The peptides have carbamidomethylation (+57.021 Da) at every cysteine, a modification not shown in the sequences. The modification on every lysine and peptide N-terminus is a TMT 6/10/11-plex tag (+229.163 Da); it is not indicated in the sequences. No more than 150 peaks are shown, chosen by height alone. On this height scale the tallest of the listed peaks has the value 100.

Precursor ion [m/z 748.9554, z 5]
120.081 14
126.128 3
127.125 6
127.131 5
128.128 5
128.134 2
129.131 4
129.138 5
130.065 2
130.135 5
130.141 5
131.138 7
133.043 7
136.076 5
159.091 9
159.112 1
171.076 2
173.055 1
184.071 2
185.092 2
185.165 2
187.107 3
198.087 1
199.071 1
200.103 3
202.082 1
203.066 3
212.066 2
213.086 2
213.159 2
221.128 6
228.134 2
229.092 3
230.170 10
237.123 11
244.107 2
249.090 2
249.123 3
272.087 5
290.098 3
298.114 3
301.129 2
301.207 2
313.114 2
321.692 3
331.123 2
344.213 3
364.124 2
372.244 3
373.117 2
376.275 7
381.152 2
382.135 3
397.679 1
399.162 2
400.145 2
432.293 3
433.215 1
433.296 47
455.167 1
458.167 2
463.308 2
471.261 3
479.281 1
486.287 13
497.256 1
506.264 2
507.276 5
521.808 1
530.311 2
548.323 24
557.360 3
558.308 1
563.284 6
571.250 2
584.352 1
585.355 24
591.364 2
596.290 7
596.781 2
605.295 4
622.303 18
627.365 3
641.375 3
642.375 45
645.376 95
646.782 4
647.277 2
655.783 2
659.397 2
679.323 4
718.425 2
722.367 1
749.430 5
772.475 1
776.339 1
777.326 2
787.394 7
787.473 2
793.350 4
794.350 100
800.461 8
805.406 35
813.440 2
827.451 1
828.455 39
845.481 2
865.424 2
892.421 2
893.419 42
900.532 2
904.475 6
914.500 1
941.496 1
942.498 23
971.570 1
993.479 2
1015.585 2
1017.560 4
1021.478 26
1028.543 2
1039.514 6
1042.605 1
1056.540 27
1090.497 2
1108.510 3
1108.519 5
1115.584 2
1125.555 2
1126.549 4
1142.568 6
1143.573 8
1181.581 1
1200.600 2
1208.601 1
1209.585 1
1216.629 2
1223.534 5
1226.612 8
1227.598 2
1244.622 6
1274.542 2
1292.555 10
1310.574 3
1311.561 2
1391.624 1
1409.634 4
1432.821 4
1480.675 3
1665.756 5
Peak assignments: y1 +K = 376.275; y2 +G = 433.296; y3 +D = 548.323; y4 +P = 645.376; y5 +C = 805.406; y6 +V = 904.475; y7 +L = 1017.560; b1 +N = 344.213; b2 +Y = 507.276; b3 +D = 622.303; b4 +G = 679.323; b5 +D = 794.350; b6 +V = 893.419; b7 +Q = 1021.478; b8 +S = 1108.510; b9 +D = 1223.534; b10 +S = 1310.574; b11 +V = 1409.634; b12 +A = 1480.675; b14 +QG = 1665.756; y3-H2O = 530.311; y4-H2O = 627.365; y5-H2O = 787.394; b5-H2O = 776.339; b5-NH3 = 777.326; b8-H2O = 1090.497; b10-H2O = 1292.555; b11-H2O = 1391.624; a2 = 479.281; a6 = 865.424; a7 = 993.479; int. SV-CO = 159.112; int. DG = 173.055; int. PD-CO = 185.092; int. VL-CO = 185.165; int. SV = 187.107; int. AQ = 200.103; int. SD = 203.066; int. PD = 213.086; int. VL = 213.159; int. VQ = 228.134; int. M[+15.9949]T = 249.090; int. SDS-H2O = 272.087; int. SDS = 290.098; int. QSD-H2O = 313.114; int. QSD = 331.123; int. CPD = 373.117; immonium C(cam) = 133.043; immonium Y = 136.076; cleaved tag = 230.170; reporter = 126.128; reporter = 127.125; reporter = 127.131; reporter = 128.128; reporter = 128.134; reporter = 129.131; reporter = 129.138; reporter = 130.135; reporter = 130.141; reporter = 131.138
ID: NYDGDVQSDSVAQGYGSLGM[+15.9949]M[+15.9949]TSVLVCPDGK (99%)
Mods: oxidation on M20 and oxidation on M21
Molecular formula: C151[13C]8H252N38[15N]2O57S3
Share of listed intensity explained: 58%
Bonds covered: 20 of 30
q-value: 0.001
Taxon: Homo sapiens

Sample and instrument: Source organism: Homo sapiens. Experimental condition: strain: hiPSC-derived retinal pigment epithelium (from IMR-90 fibroblast iPSCs); material: cells. Proteolysis was carried out with trypsin. Spectra were acquired on Q Exactive. Multiply charged fragments may be listed at their singly charged m/z, since the data were charge-deconvoluted.